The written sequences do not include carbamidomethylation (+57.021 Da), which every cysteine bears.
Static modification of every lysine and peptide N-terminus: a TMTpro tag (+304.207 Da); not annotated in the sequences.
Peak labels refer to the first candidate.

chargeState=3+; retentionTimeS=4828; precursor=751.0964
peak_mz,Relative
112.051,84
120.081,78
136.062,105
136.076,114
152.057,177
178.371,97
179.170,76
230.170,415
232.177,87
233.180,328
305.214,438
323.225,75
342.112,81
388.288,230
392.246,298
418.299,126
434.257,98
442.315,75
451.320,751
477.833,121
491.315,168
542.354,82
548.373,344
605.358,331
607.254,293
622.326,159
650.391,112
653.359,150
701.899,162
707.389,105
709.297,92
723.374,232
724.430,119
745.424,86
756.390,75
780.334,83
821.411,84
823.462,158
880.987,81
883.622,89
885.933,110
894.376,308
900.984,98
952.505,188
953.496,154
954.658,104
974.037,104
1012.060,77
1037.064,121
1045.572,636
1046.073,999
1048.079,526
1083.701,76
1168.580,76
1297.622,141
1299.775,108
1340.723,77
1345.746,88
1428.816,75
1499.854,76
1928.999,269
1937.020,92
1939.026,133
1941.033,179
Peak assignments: {"451.320": "y1 +K", "883.622": "y2 +K", "442.315": "y2++", "954.658": "y3 +A", "477.833": "y3++", "1083.701": "y4 +E", "542.354": "y4++", "1299.775": "y6 +SE", "650.391": "y6++", "1428.816": "y7 +E", "1499.854": "y8 +A", "880.987": "y10++ +NF", "392.246": "b1 +S", "491.315": "b2 +V", "605.358": "b3 +N", "823.462": "b5 +FA", "952.505": "b6 +E", "1168.580": "b8 +SE", "1297.622": "b9 +E", "900.984": "b11++ +AK", "745.424": "p-NH3+++", "120.081": "F immonium", "305.214": "cleaved tag"}
Match: SVNFAESEEAKK [99%]
PTMs: only the fixed ones
Elemental formula: C81[13C]21H166N18[15N]6O31
Theoretical neutral mass: 2250.2677 Da
Precursor mass error: -0.2 ppm
Intensity explained: 33%
Bonds covered: 10 of 11
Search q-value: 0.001
Measured neutral mass: 2250.267 Da
Specificity: one end was not made by the enzyme
Order taken from the database: S7-E8

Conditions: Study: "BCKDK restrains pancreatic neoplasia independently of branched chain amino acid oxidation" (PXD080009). This sample is of Mus musculus origin. The sample: material: pancreas tissue; extract: phosphopeptide enrichment (Fe-NTA). Cleavage enzyme: trypsin. Mass spectrometer: Orbitrap Fusion Lumos. Fragmentation method: HCD.